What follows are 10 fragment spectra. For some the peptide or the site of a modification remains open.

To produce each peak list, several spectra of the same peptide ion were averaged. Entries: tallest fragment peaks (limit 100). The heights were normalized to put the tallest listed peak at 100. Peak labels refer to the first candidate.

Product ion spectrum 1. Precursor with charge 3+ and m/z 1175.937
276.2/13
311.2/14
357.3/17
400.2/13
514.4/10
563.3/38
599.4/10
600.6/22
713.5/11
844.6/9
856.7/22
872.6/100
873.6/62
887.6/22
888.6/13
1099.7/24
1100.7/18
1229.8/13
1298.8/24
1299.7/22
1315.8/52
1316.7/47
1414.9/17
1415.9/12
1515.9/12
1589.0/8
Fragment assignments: y2 = 276.2; y5 = 563.3; y8 = 872.6; y10 = 1099.7; y12 = 1315.8; y13 = 1414.9; y14 = 1515.9; b4 = 357.3; b10 = 887.6; b13(2+) = 600.6; b14 = 1298.8; b18(2+) = 856.7; y8 isotope = 873.6; b10 isotope = 888.6; y10 isotope = 1100.7; b14 isotope = 1299.7; y12 isotope = 1316.7; y13 isotope = 1415.9
Top candidate: EGAVTGGPAFIQAVGDQILDATVSENLPVLATDEK
Confidence: good, 90%
Modified residues: none
Chemical formula: C154H249N39O55
Residues whose order the peaks leave open: E1-V4, T5-F10, I11-A13, G15-I18, L19-A21, S24-E25, N26-L27, P28-L30, A31-D33, E34-K35

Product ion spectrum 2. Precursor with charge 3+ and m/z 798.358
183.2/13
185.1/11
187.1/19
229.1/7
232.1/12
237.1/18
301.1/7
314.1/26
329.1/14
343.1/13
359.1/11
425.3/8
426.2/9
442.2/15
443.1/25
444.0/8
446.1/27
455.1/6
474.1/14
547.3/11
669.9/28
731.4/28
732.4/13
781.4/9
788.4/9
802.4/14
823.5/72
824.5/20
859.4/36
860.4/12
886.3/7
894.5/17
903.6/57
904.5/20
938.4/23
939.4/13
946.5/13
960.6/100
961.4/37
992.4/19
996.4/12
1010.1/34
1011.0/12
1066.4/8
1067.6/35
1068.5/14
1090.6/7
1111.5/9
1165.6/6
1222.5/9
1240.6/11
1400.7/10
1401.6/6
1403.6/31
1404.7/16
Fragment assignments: y7 = 731.4; y8 = 802.4; y9 = 859.4; y10 = 996.4; y11 = 1111.5; y13(2+) = 669.9; y16(2+) = 823.5; y17(2+) = 903.6; y18(2+) = 960.6; y19(2+) = 1010.1; y20(2+) = 1067.6; b5 = 474.1; y2-NH3 = 187.1; y3-H2O = 314.1; y4-H2O = 442.2; y4-NH3 = 443.1; y11-H2O(2+) = 547.3; y17-H2O(2+) = 894.5; a3 = 232.1; a5 = 446.1; y4-NH3 isotope = 444.0; y7 isotope = 732.4; y9 isotope = 860.4
Top candidate: AGMDVNC(cam)GSYVQDHGASALQQGK
Confidence: firm, 99%
Modified residues: carbamidomethylation on C7
Chemical formula: C97H153N31O36S2
Residues whose order the peaks leave open: A1-M3, G8-Y10, V11-Q12, S17-K23

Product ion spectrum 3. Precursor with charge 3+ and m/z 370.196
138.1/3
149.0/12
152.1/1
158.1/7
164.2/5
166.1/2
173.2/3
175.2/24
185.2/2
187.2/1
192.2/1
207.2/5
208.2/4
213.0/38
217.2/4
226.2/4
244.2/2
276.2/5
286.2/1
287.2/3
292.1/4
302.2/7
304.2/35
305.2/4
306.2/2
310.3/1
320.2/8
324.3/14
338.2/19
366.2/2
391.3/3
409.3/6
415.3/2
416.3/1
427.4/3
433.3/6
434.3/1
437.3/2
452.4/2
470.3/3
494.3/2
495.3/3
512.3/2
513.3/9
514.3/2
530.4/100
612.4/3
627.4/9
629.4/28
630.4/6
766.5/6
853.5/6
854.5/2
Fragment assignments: y1 = 175.2; y2 = 304.2; y3 = 433.3; y3(2+) = 217.2; y4 = 530.4; y5 = 629.4; y6 = 766.5; y7 = 853.5; y7(2+) = 427.4; y1-NH3 = 158.1; y2-NH3 = 287.2; y4-H2O = 512.3; y4-NH3 = 513.3; y5-NH3 = 612.4; y3 isotope = 434.3; y4-NH3 isotope = 514.3; y5 isotope = 630.4; y7 isotope = 854.5
Top candidate: AALSHVPEER
Confidence: firm, 99%
Modified residues: none
Chemical formula: C47H77N15O16
Residues whose order the peaks leave open: A1-L3

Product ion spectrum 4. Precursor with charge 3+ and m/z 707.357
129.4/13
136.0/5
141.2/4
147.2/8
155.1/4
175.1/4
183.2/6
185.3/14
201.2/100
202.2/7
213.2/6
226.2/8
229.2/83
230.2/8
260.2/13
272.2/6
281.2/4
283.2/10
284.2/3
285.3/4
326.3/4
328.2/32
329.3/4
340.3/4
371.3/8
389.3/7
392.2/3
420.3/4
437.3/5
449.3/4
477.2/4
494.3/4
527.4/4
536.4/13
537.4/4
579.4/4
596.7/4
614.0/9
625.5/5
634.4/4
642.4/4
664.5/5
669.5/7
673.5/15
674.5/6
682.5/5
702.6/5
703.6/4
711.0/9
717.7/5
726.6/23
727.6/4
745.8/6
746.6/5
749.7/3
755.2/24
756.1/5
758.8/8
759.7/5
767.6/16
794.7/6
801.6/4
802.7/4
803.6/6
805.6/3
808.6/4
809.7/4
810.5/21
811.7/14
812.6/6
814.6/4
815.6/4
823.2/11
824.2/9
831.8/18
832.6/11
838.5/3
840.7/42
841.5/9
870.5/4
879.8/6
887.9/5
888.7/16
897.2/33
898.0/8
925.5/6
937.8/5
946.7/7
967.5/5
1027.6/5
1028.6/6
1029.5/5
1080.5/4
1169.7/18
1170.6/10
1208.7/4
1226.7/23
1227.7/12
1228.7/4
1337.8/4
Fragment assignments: y1 = 147.2; y2 = 260.2; y3 = 389.3; y4 = 536.4; y5 = 673.5; y6 = 810.5; y7 = 925.5; y9 = 1169.7; y10 = 1226.7; y10(2+) = 614.0; y12(2+) = 726.6; y13(2+) = 755.2; y15(2+) = 840.7; y16(2+) = 897.2; y17(2+) = 946.7; b2 = 229.2; b3 = 328.2; y3-H2O = 371.3; a2 = 201.2; y4 isotope = 537.4; y5 isotope = 674.5; y6 isotope = 811.7; y9 isotope = 1170.6; y10 isotope = 1227.7
Top candidate: DLVIGNGPQGPFDHHFELK
Confidence: firm, 99%
Modified residues: none
Chemical formula: C97H142N26O28
Residues whose order the peaks leave open: D1-L2, G5-N6, P8-Q9, P11-F12

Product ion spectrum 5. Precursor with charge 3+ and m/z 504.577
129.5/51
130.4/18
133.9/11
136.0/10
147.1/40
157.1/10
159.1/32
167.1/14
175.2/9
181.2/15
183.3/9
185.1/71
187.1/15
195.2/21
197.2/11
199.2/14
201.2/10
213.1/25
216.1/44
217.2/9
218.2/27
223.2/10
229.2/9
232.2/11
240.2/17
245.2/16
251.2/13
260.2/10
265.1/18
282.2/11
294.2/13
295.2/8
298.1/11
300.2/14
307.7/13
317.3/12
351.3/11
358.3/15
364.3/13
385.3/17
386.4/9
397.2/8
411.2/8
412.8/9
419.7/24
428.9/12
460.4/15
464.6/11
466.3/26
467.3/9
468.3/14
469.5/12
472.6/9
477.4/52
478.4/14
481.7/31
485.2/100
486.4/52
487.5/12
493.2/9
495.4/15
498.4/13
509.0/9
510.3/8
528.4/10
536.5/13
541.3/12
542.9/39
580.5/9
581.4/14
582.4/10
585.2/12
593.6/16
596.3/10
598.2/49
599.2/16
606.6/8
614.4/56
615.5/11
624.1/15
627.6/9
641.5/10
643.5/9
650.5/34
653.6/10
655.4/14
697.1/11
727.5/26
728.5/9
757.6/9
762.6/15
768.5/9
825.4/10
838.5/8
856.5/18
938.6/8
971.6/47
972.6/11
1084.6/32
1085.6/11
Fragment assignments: y1 = 147.1; y2 = 218.2; y3 = 317.3; y3(2+) = 159.1; y4 = 477.4; y5 = 614.4; y6 = 727.5; y6(2+) = 364.3; y7 = 856.5; y7(2+) = 428.9; y8 = 971.6; y9 = 1084.6; y9(2+) = 542.9; y11(2+) = 650.5; b2 = 213.1; b3 = 300.2; b5 = 541.3; b10(2+) = 598.2; y2-NH3 = 201.2; b2-H2O = 195.2; b3-H2O = 282.2; b4-NH3 = 411.2; a2 = 185.1; y4 isotope = 478.4; y5 isotope = 615.5; y6 isotope = 728.5; y8 isotope = 972.6; y9 isotope = 1085.6
Top candidate: DPSQLDELHC(cam)VAK
Confidence: firm, 99%
Modified residues: carbamidomethylation on C10
Chemical formula: C63H102N18O23S
Residues whose order the peaks leave open: D1-P2

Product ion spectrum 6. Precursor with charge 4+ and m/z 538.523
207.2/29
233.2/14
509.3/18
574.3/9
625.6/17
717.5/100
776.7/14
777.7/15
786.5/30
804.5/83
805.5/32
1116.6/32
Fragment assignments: y5 = 717.5; y6 = 804.5; y6-H2O = 786.5; y14-H2O(2+) or y14-NH3(2+) = 776.7; y6 isotope = 805.5
Top candidate: FAIIHGDGPKPDVSFYTMR
Confidence: tentative, 60%
Lower-ranked matches: something unlisted - tentative, 40%

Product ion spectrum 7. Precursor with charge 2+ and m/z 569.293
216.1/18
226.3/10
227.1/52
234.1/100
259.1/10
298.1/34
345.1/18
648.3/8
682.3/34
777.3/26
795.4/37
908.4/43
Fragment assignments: y2 = 234.1; y2-H2O = 216.1; b2-H2O = 227.1; y7-NH3 or a7 = 777.3
Top candidate: EDVLNYAVSK
Confidence: tentative, 60%
Lower-ranked matches: something unlisted - tentative, 40%

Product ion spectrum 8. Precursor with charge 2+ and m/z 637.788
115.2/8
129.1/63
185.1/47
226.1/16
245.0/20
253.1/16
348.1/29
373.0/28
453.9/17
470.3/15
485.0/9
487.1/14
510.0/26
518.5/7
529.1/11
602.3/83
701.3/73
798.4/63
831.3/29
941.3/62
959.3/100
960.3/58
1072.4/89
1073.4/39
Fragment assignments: y4 = 348.1; y7 = 701.3; y9 = 959.3; y10 = 1072.4; y11(2+) = 602.3; y1-H2O = 129.1; b2-H2O = 185.1; y9 isotope = 960.3; y10 isotope = 1073.4
Top candidate: AMIEEHDTSGGK
Confidence: good, 90%
Modified residues: none
Chemical formula: C51H83N15O21S
Residues whose order the peaks leave open: H6-T8, S9-K12

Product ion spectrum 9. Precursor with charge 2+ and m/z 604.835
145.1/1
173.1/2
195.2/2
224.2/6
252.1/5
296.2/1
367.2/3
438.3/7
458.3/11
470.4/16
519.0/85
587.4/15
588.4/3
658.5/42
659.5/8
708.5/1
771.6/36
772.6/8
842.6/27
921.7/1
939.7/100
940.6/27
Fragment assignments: y4 = 458.3; y5 = 587.4; y6 = 658.5; y7 = 771.6; y8 = 842.6; y9 = 939.7; y9(2+) = 470.4; y10(2+) = 519.0; b2 = 173.1; b4 = 367.2; b5 = 438.3; y9-H2O = 921.7; b3-H2O = 252.1; a2 = 145.1; y5 isotope = 588.4; y6 isotope = 659.5; y7 isotope = 772.6; y9 isotope = 940.6
Top candidate: DGPPALAELLGR
Confidence: firm, 99%
Modified residues: none
Chemical formula: C53H89N15O17
Residues whose order the peaks leave open: D1-G2, L9-R12

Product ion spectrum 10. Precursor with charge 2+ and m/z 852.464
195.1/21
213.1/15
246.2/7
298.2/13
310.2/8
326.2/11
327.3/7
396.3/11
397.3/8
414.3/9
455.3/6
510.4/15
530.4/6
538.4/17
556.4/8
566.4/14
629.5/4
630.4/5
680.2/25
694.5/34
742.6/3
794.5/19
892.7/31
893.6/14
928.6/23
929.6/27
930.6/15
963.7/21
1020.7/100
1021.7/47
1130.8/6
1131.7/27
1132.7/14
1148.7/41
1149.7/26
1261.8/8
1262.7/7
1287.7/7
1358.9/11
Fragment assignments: y6 = 694.5; y8 = 892.7; y9 = 963.7; y10 = 1020.7; y11 = 1148.7; y12 = 1261.8; y13 = 1358.9; y13(2+) = 680.2; b5 = 556.4; y11-H2O = 1130.8; y11-NH3 = 1131.7; b2-H2O = 213.1; b5-H2O = 538.4; b8-H2O = 794.5; y8 isotope = 893.6; y10 isotope = 1021.7; y11-NH3 isotope = 1132.7; y11 isotope = 1149.7; y12 isotope = 1262.7
Top candidate: ETDPLQGAVVSVTFIK
Confidence: good, 90%
Modified residues: none
Chemical formula: C77H126N18O25
Residues whose order the peaks leave open: E1-D3, S11-K16

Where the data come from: Source organism: Zea mays. Fragmentation: HCD. Fragment tolerance: 0.5 m/z.